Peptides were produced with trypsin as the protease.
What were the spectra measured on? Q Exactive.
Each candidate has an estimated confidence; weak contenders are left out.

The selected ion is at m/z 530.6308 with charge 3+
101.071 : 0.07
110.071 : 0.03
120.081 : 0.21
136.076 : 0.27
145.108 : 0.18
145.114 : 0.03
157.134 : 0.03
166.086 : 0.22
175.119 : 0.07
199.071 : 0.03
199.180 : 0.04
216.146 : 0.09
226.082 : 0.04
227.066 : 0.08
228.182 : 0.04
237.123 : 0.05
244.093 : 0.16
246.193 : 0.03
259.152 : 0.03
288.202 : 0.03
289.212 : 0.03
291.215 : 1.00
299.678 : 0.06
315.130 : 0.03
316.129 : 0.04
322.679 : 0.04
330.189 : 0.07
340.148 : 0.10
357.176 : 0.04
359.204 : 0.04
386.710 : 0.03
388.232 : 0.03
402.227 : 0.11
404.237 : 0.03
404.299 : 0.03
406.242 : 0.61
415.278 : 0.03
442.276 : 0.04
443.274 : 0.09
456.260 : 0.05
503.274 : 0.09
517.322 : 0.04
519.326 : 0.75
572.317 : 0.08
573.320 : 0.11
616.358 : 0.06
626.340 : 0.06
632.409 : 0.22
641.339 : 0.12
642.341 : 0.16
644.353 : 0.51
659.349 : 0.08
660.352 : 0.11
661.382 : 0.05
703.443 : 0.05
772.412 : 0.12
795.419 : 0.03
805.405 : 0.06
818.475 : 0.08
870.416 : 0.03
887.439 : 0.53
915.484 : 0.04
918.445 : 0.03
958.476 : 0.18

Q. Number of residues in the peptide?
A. The peptide is 11 residues long.

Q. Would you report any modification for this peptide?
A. Yes, it carries an iTRAQ 4-plex tag on the N-terminus and an iTRAQ 4-plex tag on K11.

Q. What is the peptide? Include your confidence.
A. [iTRAQ4plex]-AWEIQDAIIDK[iTRAQ4plex]
How sure: secure, 99%

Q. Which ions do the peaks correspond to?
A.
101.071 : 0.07 immonium Q
110.071 : 0.03 ?
120.081 : 0.21 ?
136.076 : 0.27 ?
145.108 : 0.18 tag ion
145.114 : 0.03 ?
157.134 : 0.03 ?
166.086 : 0.22 ?
175.119 : 0.07 ?
199.071 : 0.03 ?
199.180 : 0.04 ?
216.146 : 0.09 b1
226.082 : 0.04 ?
227.066 : 0.08 ?
228.182 : 0.04 ?
237.123 : 0.05 ?
244.093 : 0.16 QD internal
246.193 : 0.03 ?
259.152 : 0.03 ?
288.202 : 0.03 ?
289.212 : 0.03 ?
291.215 : 1.00 y1
299.678 : 0.06 ?
315.130 : 0.03 QDA internal
316.129 : 0.04 WE internal
322.679 : 0.04 ?
330.189 : 0.07 ?
340.148 : 0.10 ?
357.176 : 0.04 IQD internal
359.204 : 0.04 ?
386.710 : 0.03 ?
388.232 : 0.03 y2-H2O
402.227 : 0.11 b2
404.237 : 0.03 ?
404.299 : 0.03 ?
406.242 : 0.61 y2
415.278 : 0.03 ?
442.276 : 0.04 ?
443.274 : 0.09 ?
456.260 : 0.05 ?
503.274 : 0.09 a3
517.322 : 0.04 ?
519.326 : 0.75 y3
572.317 : 0.08 ?
573.320 : 0.11 ?
616.358 : 0.06 a4
626.340 : 0.06 b4-H2O
632.409 : 0.22 y4
641.339 : 0.12 ?
642.341 : 0.16 ?
644.353 : 0.51 b4
659.349 : 0.08 ?
660.352 : 0.11 ?
661.382 : 0.05 ?
703.443 : 0.05 y5
772.412 : 0.12 b5
795.419 : 0.03 ?
805.405 : 0.06 ?
818.475 : 0.08 y6
870.416 : 0.03 b6-NH3
887.439 : 0.53 b6
915.484 : 0.04 ?
918.445 : 0.03 ?
958.476 : 0.18 b7

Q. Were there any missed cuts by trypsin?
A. No, none.

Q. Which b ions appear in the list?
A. b1, b2, b4, b5, b6 and b7.